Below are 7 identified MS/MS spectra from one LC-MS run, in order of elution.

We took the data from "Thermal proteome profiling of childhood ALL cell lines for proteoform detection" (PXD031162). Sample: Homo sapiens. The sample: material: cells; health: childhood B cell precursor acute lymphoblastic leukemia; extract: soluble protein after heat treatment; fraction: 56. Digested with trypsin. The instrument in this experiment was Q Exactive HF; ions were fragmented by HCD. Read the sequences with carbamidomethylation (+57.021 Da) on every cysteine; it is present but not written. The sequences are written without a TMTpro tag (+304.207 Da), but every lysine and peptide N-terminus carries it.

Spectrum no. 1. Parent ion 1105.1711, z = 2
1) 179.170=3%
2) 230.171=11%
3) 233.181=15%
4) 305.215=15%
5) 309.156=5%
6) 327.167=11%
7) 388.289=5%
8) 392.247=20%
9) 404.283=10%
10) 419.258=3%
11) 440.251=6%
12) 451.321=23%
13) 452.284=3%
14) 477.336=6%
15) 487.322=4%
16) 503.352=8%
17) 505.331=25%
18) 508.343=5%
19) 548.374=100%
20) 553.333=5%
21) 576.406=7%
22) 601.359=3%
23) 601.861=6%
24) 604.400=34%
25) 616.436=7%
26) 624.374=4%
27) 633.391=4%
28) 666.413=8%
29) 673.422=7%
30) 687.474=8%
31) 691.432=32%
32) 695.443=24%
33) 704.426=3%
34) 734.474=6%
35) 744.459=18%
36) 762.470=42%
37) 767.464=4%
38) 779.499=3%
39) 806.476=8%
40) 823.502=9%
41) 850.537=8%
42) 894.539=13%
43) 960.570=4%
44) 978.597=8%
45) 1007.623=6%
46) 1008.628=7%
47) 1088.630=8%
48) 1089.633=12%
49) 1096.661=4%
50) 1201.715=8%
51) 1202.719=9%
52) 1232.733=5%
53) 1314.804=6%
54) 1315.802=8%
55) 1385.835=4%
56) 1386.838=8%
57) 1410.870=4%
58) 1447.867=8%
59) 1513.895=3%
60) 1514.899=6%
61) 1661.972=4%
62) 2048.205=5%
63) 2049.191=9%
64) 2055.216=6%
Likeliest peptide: SLVSAPTQILAQFPK as its M+1 isotope (very high, 99%)
Calculated monoisotopic mass: 2207.3175 Da
Share of listed intensity explained: 75%
Source protein: BRCA2-interacting transcriptional repressor EMSY (EMSY, Q7Z589)
Species: Homo sapiens
Fragment matches:
1) 179.170=3% unassigned
2) 230.171=11% unassigned
3) 233.181=15% unassigned
4) 305.215=15% cleaved tag
5) 309.156=5% internal PTQ-H2O
6) 327.167=11% internal PTQ
7) 388.289=5% unassigned
8) 392.247=20% b1
9) 404.283=10% unassigned
10) 419.258=3% unassigned
11) 440.251=6% internal PTQI
12) 451.321=23% y1
13) 452.284=3% unassigned
14) 477.336=6% a2
15) 487.322=4% b2-H2O
16) 503.352=8% unassigned
17) 505.331=25% b2
18) 508.343=5% unassigned
19) 548.374=100% y2
20) 553.333=5% internal PTQIL
21) 576.406=7% a3
22) 601.359=3% unassigned
23) 601.861=6% unassigned
24) 604.400=34% b3
25) 616.436=7% unassigned
26) 624.374=4% internal PTQILA
27) 633.391=4% unassigned
28) 666.413=8% unassigned
29) 673.422=7% b4-H2O
30) 687.474=8% unassigned
31) 691.432=32% b4
32) 695.443=24% y3
33) 704.426=3% unassigned
34) 734.474=6% a5
35) 744.459=18% b5-H2O
36) 762.470=42% b5
37) 767.464=4% unassigned
38) 779.499=3% unassigned
39) 806.476=8% y4-NH3
40) 823.502=9% y4
41) 850.537=8% unassigned
42) 894.539=13% y5
43) 960.570=4% b7
44) 978.597=8% unassigned
45) 1007.623=6% y6
46) 1008.628=7% y6 iso1
47) 1088.630=8% b8
48) 1089.633=12% b8 iso1
49) 1096.661=4% unassigned
50) 1201.715=8% b9
51) 1202.719=9% b9 iso1
52) 1232.733=5% unassigned
53) 1314.804=6% b10
54) 1315.802=8% b10 iso1
55) 1385.835=4% b11
56) 1386.838=8% b11 iso1
57) 1410.870=4% unassigned
58) 1447.867=8% unassigned
59) 1513.895=3% b12
60) 1514.899=6% b12 iso1
61) 1661.972=4% unassigned
62) 2048.205=5% unassigned
63) 2049.191=9% unassigned
64) 2055.216=6% unassigned

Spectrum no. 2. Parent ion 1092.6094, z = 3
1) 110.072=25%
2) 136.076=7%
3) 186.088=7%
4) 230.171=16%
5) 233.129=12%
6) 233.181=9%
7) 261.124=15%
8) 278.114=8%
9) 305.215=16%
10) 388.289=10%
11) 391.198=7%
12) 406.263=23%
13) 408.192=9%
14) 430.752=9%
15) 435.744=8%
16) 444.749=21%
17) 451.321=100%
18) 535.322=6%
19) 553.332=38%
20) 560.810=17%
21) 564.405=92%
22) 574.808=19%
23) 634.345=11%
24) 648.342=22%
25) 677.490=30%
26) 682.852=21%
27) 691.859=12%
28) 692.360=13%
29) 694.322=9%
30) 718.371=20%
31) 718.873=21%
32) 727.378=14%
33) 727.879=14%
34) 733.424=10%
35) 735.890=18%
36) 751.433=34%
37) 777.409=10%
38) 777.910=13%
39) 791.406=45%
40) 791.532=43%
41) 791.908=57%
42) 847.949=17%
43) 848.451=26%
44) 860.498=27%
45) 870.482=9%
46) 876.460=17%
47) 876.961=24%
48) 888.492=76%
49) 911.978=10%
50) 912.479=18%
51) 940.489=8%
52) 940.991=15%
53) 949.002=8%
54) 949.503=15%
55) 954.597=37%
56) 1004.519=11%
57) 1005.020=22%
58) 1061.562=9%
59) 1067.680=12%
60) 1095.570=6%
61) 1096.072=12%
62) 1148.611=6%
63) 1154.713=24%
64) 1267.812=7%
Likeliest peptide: TFPTHPYFSAQLGAGQLSLYNILK as its M+1 isotope (high, 85%) or TFPTHPYFSAQLGAGQ[Deamidated]LSLYNILK (very low, 5%)
Calculated monoisotopic mass: 3273.8047 Da
Share of listed intensity explained: 88%
Source protein: TBC1 domain family member 1 (TBC1D1, Q86TI0)
Species: Homo sapiens
Fragment matches (top candidate):
1) 110.072=25% imm. H
2) 136.076=7% imm. Y
3) 186.088=7% internal GQ
4) 230.171=16% unassigned
5) 233.129=12% internal PY-CO
6) 233.181=9% unassigned
7) 261.124=15% internal PY
8) 278.114=8% internal YN
9) 305.215=16% cleaved tag
10) 388.289=10% unassigned
11) 391.198=7% internal LYN
12) 406.263=23% b1
13) 408.192=9% internal PYF
14) 430.752=9% unassigned
15) 435.744=8% b5-H2O^2
16) 444.749=21% b5^2
17) 451.321=100% y1
18) 535.322=6% b2-H2O
19) 553.332=38% b2
20) 560.810=17% unassigned
21) 564.405=92% y2
22) 574.808=19% b7^2
23) 634.345=11% unassigned
24) 648.342=22% b8^2
25) 677.490=30% y3
26) 682.852=21% b9-H2O^2
27) 691.859=12% b9^2
28) 692.360=13% b9^2 iso1
29) 694.322=9% internal PYFSAQ
30) 718.371=20% b10-H2O^2
31) 718.873=21% b10-H2O^2 iso1
32) 727.378=14% b10^2
33) 727.879=14% b10^2 iso1
34) 733.424=10% b4-H2O
35) 735.890=18% unassigned
36) 751.433=34% b4
37) 777.409=10% unassigned
38) 777.910=13% unassigned
39) 791.406=45% b11^2
40) 791.532=43% y4
41) 791.908=57% b11^2 iso1
42) 847.949=17% b12^2
43) 848.451=26% b12^2 iso1
44) 860.498=27% a5
45) 870.482=9% b5-H2O
46) 876.460=17% b13^2
47) 876.961=24% b13^2 iso1
48) 888.492=76% b5
49) 911.978=10% b14^2
50) 912.479=18% b14^2 iso1
51) 940.489=8% b15^2
52) 940.991=15% b15^2 iso1
53) 949.002=8% unassigned
54) 949.503=15% unassigned
55) 954.597=37% y5
56) 1004.519=11% b16^2
57) 1005.020=22% b16^2 iso1
58) 1061.562=9% unassigned
59) 1067.680=12% y6
60) 1095.570=6% b18-H2O^2
61) 1096.072=12% b18-NH3^2
62) 1148.611=6% b7
63) 1154.713=24% y7
64) 1267.812=7% unassigned

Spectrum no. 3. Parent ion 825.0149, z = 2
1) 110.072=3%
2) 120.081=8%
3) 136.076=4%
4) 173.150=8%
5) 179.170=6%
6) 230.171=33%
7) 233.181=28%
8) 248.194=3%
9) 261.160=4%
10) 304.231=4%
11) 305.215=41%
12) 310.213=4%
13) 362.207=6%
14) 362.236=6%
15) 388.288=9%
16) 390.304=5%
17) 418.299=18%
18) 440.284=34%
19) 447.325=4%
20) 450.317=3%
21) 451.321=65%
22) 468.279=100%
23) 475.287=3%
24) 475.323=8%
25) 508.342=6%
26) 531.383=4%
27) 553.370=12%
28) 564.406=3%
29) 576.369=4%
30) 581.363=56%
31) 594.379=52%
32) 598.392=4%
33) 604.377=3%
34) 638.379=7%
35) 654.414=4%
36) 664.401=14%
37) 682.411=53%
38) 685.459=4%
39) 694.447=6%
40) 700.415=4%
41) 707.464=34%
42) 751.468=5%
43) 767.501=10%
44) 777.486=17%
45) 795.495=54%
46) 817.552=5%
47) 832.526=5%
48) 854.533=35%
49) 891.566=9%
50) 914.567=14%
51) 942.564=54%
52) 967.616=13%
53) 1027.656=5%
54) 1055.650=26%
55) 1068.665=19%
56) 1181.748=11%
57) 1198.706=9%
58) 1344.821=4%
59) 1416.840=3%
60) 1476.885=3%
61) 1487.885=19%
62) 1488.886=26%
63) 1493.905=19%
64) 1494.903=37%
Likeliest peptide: YITLFIE[Methyl]K (high, 90%)
Calculated monoisotopic mass: 1648.0097 Da
Share of listed intensity explained: 70%
Source protein: STAM-binding protein (STAMBP, O95630)
Species: Homo sapiens
Fragment matches:
1) 110.072=3% unassigned
2) 120.081=8% imm. F
3) 136.076=4% imm. Y
4) 173.150=8% unassigned
5) 179.170=6% unassigned
6) 230.171=33% unassigned
7) 233.181=28% unassigned
8) 248.194=3% unassigned
9) 261.160=4% internal LF
10) 304.231=4% unassigned
11) 305.215=41% cleaved tag
12) 310.213=4% unassigned
13) 362.207=6% internal TLF
14) 362.236=6% unassigned
15) 388.288=9% unassigned
16) 390.304=5% unassigned
17) 418.299=18% unassigned
18) 440.284=34% a1
19) 447.325=4% unassigned
20) 450.317=3% unassigned
21) 451.321=65% y1
22) 468.279=100% b1
23) 475.287=3% unassigned
24) 475.323=8% unassigned
25) 508.342=6% unassigned
26) 531.383=4% unassigned
27) 553.370=12% a2
28) 564.406=3% unassigned
29) 576.369=4% y2-H2O
30) 581.363=56% b2
31) 594.379=52% y2
32) 598.392=4% unassigned
33) 604.377=3% unassigned
34) 638.379=7% unassigned
35) 654.414=4% a3
36) 664.401=14% b3-H2O
37) 682.411=53% b3
38) 685.459=4% unassigned
39) 694.447=6% unassigned
40) 700.415=4% unassigned
41) 707.464=34% y3
42) 751.468=5% unassigned
43) 767.501=10% a4
44) 777.486=17% b4-H2O
45) 795.495=54% b4
46) 817.552=5% unassigned
47) 832.526=5% unassigned
48) 854.533=35% y4
49) 891.566=9% unassigned
50) 914.567=14% a5
51) 942.564=54% b5
52) 967.616=13% y5
53) 1027.656=5% a6
54) 1055.650=26% b6
55) 1068.665=19% y6
56) 1181.748=11% y7
57) 1198.706=9% b7
58) 1344.821=4% unassigned
59) 1416.840=3% unassigned
60) 1476.885=3% unassigned
61) 1487.885=19% unassigned
62) 1488.886=26% unassigned
63) 1493.905=19% unassigned
64) 1494.903=37% unassigned

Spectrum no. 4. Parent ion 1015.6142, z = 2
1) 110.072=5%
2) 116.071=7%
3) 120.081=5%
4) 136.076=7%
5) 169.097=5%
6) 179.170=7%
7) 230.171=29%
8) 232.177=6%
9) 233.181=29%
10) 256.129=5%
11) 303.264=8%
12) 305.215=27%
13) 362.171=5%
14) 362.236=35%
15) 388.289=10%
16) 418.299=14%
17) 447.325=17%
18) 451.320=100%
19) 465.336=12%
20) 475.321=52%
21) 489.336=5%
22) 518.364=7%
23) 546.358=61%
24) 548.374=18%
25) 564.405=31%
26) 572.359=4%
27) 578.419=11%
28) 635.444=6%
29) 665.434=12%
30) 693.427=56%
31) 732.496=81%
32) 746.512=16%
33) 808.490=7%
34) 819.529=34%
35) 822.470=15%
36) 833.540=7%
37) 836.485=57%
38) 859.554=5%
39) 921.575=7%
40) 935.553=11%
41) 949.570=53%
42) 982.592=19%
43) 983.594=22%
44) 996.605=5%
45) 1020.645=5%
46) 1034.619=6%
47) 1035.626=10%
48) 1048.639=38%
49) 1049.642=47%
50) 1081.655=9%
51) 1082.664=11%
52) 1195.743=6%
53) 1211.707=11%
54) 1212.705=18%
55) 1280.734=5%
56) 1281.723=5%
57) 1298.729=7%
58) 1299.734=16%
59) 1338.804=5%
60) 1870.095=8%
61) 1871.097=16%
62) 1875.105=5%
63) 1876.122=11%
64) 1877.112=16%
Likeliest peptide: GLAFE[Methyl]LVYSPAIK (high, 90%)
Calculated monoisotopic mass: 2029.2109 Da
Share of listed intensity explained: 71%
Source protein: Ribonuclease P protein subunit p30 (RPP30, P78346)
Species: Homo sapiens
Fragment matches:
1) 110.072=5% unassigned
2) 116.071=7% unassigned
3) 120.081=5% imm. F
4) 136.076=7% imm. Y
5) 169.097=5% internal PA
6) 179.170=7% unassigned
7) 230.171=29% unassigned
8) 232.177=6% unassigned
9) 233.181=29% unassigned
10) 256.129=5% internal SPA
11) 303.264=8% unassigned
12) 305.215=27% cleaved tag
13) 362.171=5% internal AFE[Methyl]
14) 362.236=35% b1
15) 388.289=10% unassigned
16) 418.299=14% unassigned
17) 447.325=17% a2
18) 451.320=100% y1
19) 465.336=12% unassigned
20) 475.321=52% b2
21) 489.336=5% unassigned
22) 518.364=7% a3
23) 546.358=61% b3
24) 548.374=18% unassigned
25) 564.405=31% y2
26) 572.359=4% unassigned
27) 578.419=11% unassigned
28) 635.444=6% y3
29) 665.434=12% a4
30) 693.427=56% b4
31) 732.496=81% y4
32) 746.512=16% unassigned
33) 808.490=7% a5
34) 819.529=34% y5
35) 822.470=15% unassigned
36) 833.540=7% unassigned
37) 836.485=57% b5
38) 859.554=5% unassigned
39) 921.575=7% a6
40) 935.553=11% unassigned
41) 949.570=53% b6
42) 982.592=19% y6
43) 983.594=22% y6 iso1
44) 996.605=5% unassigned
45) 1020.645=5% a7
46) 1034.619=6% unassigned
47) 1035.626=10% unassigned
48) 1048.639=38% b7
49) 1049.642=47% b7 iso1
50) 1081.655=9% y7
51) 1082.664=11% y7 iso1
52) 1195.743=6% unassigned
53) 1211.707=11% b8
54) 1212.705=18% unassigned
55) 1280.734=5% b9-H2O
56) 1281.723=5% unassigned
57) 1298.729=7% b9
58) 1299.734=16% unassigned
59) 1338.804=5% unassigned
60) 1870.095=8% unassigned
61) 1871.097=16% unassigned
62) 1875.105=5% unassigned
63) 1876.122=11% unassigned
64) 1877.112=16% unassigned

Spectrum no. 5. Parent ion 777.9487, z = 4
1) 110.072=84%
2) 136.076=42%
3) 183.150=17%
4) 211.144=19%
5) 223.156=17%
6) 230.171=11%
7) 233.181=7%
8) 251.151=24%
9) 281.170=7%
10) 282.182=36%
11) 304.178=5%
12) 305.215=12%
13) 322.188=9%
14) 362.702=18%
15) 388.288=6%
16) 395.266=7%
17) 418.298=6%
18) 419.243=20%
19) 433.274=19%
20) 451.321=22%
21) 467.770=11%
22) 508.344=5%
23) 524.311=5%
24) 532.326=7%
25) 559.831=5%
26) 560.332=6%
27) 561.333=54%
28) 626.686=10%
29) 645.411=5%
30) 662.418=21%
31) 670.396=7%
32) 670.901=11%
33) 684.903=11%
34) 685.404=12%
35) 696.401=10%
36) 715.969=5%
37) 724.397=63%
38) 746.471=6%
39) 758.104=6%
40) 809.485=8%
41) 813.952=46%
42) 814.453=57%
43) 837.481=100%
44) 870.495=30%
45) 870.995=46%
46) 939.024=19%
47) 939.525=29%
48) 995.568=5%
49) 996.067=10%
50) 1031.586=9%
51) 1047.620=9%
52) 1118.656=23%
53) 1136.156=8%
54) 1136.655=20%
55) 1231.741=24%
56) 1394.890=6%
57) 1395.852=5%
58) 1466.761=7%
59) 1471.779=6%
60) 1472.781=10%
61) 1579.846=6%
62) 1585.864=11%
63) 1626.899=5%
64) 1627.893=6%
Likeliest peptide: QQYLPLALHLASEFFLRNPNK as its M+1 isotope (very high, 99%)
Calculated monoisotopic mass: 3106.7577 Da
Share of listed intensity explained: 83%
Source protein: Sister chromatid cohesion protein PDS5 homolog A (PDS5A, Q29RF7)
Species: Homo sapiens
Fragment matches:
1) 110.072=84% imm. H
2) 136.076=42% imm. Y
3) 183.150=17% internal LP-CO
4) 211.144=19% internal LP
5) 223.156=17% internal LH-CO
6) 230.171=11% unassigned
7) 233.181=7% unassigned
8) 251.151=24% internal LH
9) 281.170=7% unassigned
10) 282.182=36% internal PLA
11) 304.178=5% unassigned
12) 305.215=12% cleaved tag
13) 322.188=9% internal ALH
14) 362.702=18% unassigned
15) 388.288=6% unassigned
16) 395.266=7% internal LPLA
17) 418.298=6% unassigned
18) 419.243=20% unassigned
19) 433.274=19% b1
20) 451.321=22% y1
21) 467.770=11% unassigned
22) 508.344=5% unassigned
23) 524.311=5% unassigned
24) 532.326=7% internal PLALH
25) 559.831=5% unassigned
26) 560.332=6% unassigned
27) 561.333=54% b2
28) 626.686=10% unassigned
29) 645.411=5% internal PLALHL
30) 662.418=21% y3
31) 670.396=7% y8^2
32) 670.901=11% y8^2 iso1
33) 684.903=11% b9^2
34) 685.404=12% b9^2 iso1
35) 696.401=10% a3
36) 715.969=5% unassigned
37) 724.397=63% b3
38) 746.471=6% unassigned
39) 758.104=6% unassigned
40) 809.485=8% a4
41) 813.952=46% y11^2
42) 814.453=57% y11^2 iso1
43) 837.481=100% b4
44) 870.495=30% y12^2
45) 870.995=46% y12^2 iso1
46) 939.024=19% y13^2
47) 939.525=29% y13^2 iso1
48) 995.568=5% y14^2
49) 996.067=10% y14^2 iso1
50) 1031.586=9% unassigned
51) 1047.620=9% b6
52) 1118.656=23% b7
53) 1136.156=8% y17^2
54) 1136.655=20% y17^2 iso1
55) 1231.741=24% b8
56) 1394.890=6% unassigned
57) 1395.852=5% unassigned
58) 1466.761=7% unassigned
59) 1471.779=6% unassigned
60) 1472.781=10% unassigned
61) 1579.846=6% unassigned
62) 1585.864=11% unassigned
63) 1626.899=5% y11
64) 1627.893=6% y11 iso1

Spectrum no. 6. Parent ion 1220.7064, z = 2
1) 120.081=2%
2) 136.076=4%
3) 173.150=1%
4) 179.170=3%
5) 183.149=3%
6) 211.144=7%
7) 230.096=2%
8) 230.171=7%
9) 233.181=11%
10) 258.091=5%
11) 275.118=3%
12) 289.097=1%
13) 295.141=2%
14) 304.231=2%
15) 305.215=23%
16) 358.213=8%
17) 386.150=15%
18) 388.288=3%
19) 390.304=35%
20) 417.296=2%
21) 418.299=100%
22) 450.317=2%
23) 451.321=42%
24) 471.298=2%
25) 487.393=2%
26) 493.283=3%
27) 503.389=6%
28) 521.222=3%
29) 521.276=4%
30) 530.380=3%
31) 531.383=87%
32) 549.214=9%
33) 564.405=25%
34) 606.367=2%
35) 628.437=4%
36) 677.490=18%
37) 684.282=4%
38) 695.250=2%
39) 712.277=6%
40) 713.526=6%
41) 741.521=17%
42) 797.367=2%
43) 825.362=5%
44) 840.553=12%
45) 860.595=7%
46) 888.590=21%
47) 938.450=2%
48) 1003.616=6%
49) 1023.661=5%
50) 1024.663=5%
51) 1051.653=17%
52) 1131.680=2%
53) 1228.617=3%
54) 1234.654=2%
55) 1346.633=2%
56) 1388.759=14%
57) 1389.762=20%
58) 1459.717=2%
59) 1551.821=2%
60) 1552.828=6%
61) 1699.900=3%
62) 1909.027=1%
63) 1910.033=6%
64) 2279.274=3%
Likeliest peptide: ILPLFYPCQYYLLK as its M+1 isotope (high, 90%)
Calculated monoisotopic mass: 2438.3933 Da
Share of listed intensity explained: 88%
Source protein: Ectopic P granules protein 5 homolog (EPG5, Q9HCE0)
Species: Homo sapiens
Fragment matches:
1) 120.081=2% imm. F
2) 136.076=4% imm. Y
3) 173.150=1% unassigned
4) 179.170=3% unassigned
5) 183.149=3% internal LP-CO
6) 211.144=7% internal LP
7) 230.096=2% internal PC-CO
8) 230.171=7% unassigned
9) 233.181=11% unassigned
10) 258.091=5% internal PC
11) 275.118=3% unassigned
12) 289.097=1% internal CQ
13) 295.141=2% unassigned
14) 304.231=2% unassigned
15) 305.215=23% cleaved tag
16) 358.213=8% internal PLF
17) 386.150=15% internal PCQ
18) 388.288=3% unassigned
19) 390.304=35% a1
20) 417.296=2% unassigned
21) 418.299=100% b1
22) 450.317=2% unassigned
23) 451.321=42% y1
24) 471.298=2% internal LPLF
25) 487.393=2% unassigned
26) 493.283=3% unassigned
27) 503.389=6% a2
28) 521.222=3% unassigned
29) 521.276=4% internal PLFY
30) 530.380=3% unassigned
31) 531.383=87% b2
32) 549.214=9% internal YPCQ
33) 564.405=25% y2
34) 606.367=2% unassigned
35) 628.437=4% b3
36) 677.490=18% y3
37) 684.282=4% unassigned
38) 695.250=2% unassigned
39) 712.277=6% internal PCQYY
40) 713.526=6% a4
41) 741.521=17% b4
42) 797.367=2% unassigned
43) 825.362=5% internal PCQYYL
44) 840.553=12% y4
45) 860.595=7% a5
46) 888.590=21% b5
47) 938.450=2% unassigned
48) 1003.616=6% y5
49) 1023.661=5% a6
50) 1024.663=5% a6 iso1
51) 1051.653=17% b6
52) 1131.680=2% y6
53) 1228.617=3% unassigned
54) 1234.654=2% unassigned
55) 1346.633=2% unassigned
56) 1388.759=14% y8
57) 1389.762=20% y8 iso1
58) 1459.717=2% unassigned
59) 1551.821=2% y9
60) 1552.828=6% y9 iso1
61) 1699.900=3% unassigned
62) 1909.027=1% y12
63) 1910.033=6% y12 iso1
64) 2279.274=3% unassigned

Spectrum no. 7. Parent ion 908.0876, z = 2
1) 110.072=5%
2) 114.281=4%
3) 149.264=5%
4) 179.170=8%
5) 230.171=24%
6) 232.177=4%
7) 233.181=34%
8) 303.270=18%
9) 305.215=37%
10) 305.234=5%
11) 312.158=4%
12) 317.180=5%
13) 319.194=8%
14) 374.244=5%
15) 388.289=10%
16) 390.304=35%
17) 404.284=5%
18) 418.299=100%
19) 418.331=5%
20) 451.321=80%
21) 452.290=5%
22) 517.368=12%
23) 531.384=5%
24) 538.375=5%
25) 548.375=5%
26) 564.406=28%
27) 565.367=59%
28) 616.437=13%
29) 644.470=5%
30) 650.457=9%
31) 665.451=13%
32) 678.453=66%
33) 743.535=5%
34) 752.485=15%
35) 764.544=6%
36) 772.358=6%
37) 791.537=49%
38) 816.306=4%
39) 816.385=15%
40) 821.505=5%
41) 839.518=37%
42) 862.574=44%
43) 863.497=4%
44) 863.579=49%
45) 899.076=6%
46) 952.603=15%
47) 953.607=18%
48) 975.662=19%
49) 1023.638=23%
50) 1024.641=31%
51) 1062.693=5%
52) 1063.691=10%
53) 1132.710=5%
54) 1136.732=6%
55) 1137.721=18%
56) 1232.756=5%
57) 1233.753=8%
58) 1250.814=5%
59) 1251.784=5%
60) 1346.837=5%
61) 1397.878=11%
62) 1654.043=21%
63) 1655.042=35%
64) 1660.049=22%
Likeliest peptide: LFLIAISSTLK as its M+1 isotope (very high, 99%)
Calculated monoisotopic mass: 1813.1574 Da
Share of listed intensity explained: 68%
Source protein: Mediator of RNA polymerase II transcription subunit 16 (MED16, Q9Y2X0)
Species: Homo sapiens
Fragment matches:
1) 110.072=5% unassigned
2) 114.281=4% unassigned
3) 149.264=5% unassigned
4) 179.170=8% unassigned
5) 230.171=24% unassigned
6) 232.177=4% unassigned
7) 233.181=34% unassigned
8) 303.270=18% unassigned
9) 305.215=37% cleaved tag
10) 305.234=5% unassigned
11) 312.158=4% unassigned
12) 317.180=5% unassigned
13) 319.194=8% unassigned
14) 374.244=5% internal FLI
15) 388.289=10% unassigned
16) 390.304=35% a1
17) 404.284=5% unassigned
18) 418.299=100% b1
19) 418.331=5% unassigned
20) 451.321=80% y1
21) 452.290=5% unassigned
22) 517.368=12% unassigned
23) 531.384=5% unassigned
24) 538.375=5% unassigned
25) 548.375=5% unassigned
26) 564.406=28% y2
27) 565.367=59% b2
28) 616.437=13% unassigned
29) 644.470=5% unassigned
30) 650.457=9% a3
31) 665.451=13% y3
32) 678.453=66% b3
33) 743.535=5% unassigned
34) 752.485=15% y4
35) 764.544=6% unassigned
36) 772.358=6% unassigned
37) 791.537=49% b4
38) 816.306=4% unassigned
39) 816.385=15% unassigned
40) 821.505=5% y5-H2O
41) 839.518=37% y5
42) 862.574=44% b5
43) 863.497=4% unassigned
44) 863.579=49% b5 iso1
45) 899.076=6% precursor-NH3^2
46) 952.603=15% y6
47) 953.607=18% y6 iso1
48) 975.662=19% b6
49) 1023.638=23% y7
50) 1024.641=31% y7 iso1
51) 1062.693=5% b7
52) 1063.691=10% b7 iso1
53) 1132.710=5% unassigned
54) 1136.732=6% y8
55) 1137.721=18% unassigned
56) 1232.756=5% b9-H2O
57) 1233.753=8% b9-H2O iso1
58) 1250.814=5% unassigned
59) 1251.784=5% unassigned
60) 1346.837=5% unassigned
61) 1397.878=11% unassigned
62) 1654.043=21% unassigned
63) 1655.042=35% unassigned
64) 1660.049=22% unassigned